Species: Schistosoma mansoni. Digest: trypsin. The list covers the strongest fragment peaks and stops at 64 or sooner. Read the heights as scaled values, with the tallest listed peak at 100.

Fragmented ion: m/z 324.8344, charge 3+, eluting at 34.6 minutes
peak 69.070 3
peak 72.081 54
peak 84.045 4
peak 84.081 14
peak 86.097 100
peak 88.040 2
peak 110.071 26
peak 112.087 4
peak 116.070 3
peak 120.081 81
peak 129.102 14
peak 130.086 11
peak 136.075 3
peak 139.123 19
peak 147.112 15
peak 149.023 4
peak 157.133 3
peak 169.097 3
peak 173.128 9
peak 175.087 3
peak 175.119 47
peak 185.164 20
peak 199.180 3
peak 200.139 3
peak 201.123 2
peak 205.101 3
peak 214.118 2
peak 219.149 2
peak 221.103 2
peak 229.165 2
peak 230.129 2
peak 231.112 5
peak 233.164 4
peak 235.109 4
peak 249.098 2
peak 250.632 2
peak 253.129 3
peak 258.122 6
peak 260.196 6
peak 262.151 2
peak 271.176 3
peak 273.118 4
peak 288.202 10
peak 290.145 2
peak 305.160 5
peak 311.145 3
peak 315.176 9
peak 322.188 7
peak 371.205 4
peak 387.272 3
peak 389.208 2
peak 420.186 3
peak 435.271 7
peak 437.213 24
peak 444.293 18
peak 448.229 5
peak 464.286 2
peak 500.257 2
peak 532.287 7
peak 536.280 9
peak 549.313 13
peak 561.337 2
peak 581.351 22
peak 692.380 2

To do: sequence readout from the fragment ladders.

Converting the precursor at m/z 324.8344 (3+) to neutral mass gives 971.481 Da.

y fragments, read from the C-terminus, starting with one water and one proton (19.018):
y1 175.119: +156.101 = R
y2 288.202: +113.083 = L/I
y3 387.272: +99.070 = V
y4 444.293: +57.021 = G
y5 581.351: +137.058 = H
MH+ minus the last y ion: 391.14 = a gap that this step does not resolve

Together the steps give [gap 391.14]HGVLR, with each open stretch written as its mass. L is written for L/I.

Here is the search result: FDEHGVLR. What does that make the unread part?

Gap 391.14 -> FDE (391.138)
Total: 971.482 Da calculated, 971.481 Da from the precursor.

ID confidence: confident
Fragment matches: Imm-V at 72.081, Imm-E-H2O at 84.045, Imm-L/I at 86.097, Imm-D at 88.040, Imm-H at 110.071, Imm-R-NH3 at 112.087, Imm-F at 120.081, y1 at 175.119, a2 at 235.109, y2-NH3 at 271.176, y2 at 288.202, y3 at 387.272, y4 at 444.293, y5 at 581.351, y6-H2O at 692.380